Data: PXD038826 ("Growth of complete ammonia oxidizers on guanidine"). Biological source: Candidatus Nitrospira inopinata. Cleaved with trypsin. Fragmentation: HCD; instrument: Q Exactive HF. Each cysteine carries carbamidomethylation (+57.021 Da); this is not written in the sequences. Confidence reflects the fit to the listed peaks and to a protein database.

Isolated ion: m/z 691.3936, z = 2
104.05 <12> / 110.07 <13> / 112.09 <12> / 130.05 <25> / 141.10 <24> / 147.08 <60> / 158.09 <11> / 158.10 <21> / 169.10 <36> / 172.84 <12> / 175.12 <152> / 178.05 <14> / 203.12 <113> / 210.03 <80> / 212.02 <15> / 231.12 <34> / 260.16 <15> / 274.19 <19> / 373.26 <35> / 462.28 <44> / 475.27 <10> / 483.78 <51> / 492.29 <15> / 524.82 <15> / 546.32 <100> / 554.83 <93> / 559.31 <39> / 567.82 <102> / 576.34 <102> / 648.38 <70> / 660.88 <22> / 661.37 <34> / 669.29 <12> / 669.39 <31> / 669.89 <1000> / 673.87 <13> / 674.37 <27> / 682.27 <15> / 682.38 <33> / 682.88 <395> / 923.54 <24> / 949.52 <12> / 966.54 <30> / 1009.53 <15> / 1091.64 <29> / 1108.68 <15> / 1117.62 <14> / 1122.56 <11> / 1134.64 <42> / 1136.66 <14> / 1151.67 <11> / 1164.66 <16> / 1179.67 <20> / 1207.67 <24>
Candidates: {"MVPAPK(+43.01)RGEVVR": "80%"}
Precursor neutral mass: 1380.773 Da
Fragment annotation:
prec-NH3^2+ 682.88
y1 175.12
a2 203.12
y10-NH3^2+ 567.82
y10^2+ 576.34
y8-NH3^2+ 483.78
y10-NH3 1134.64
y3 373.26
b2 231.12
prec-H2O^2+ 682.38
y8-NH3 966.54
b11 1207.67
a11 1179.67
y2 274.19
b9 1009.53
y8^2+ 492.29
immonium R-NH3 112.09
immonium M 104.05
y1-NH3 158.09
y10 1151.67